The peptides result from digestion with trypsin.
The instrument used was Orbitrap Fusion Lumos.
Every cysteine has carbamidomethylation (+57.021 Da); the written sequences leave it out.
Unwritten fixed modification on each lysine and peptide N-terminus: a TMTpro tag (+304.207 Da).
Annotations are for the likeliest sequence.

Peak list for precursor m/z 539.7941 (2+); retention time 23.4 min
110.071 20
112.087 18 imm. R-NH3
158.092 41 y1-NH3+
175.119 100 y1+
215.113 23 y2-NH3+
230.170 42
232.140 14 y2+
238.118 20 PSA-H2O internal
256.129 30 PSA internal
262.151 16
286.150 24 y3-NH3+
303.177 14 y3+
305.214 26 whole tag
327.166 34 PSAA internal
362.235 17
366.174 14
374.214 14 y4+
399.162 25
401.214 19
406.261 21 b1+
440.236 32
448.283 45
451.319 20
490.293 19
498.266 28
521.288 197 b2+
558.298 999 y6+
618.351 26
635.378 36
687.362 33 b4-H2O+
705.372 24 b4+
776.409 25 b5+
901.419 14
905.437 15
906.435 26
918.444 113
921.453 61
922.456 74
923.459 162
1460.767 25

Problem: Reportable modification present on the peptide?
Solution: None to report.

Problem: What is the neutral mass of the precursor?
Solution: Evaluating 2 × (m/z − 1.00728) gives 1077.574 Da.

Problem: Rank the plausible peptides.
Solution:
1. TDPSAAGR, high

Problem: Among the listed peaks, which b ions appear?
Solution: b1, b2, b4 and b5.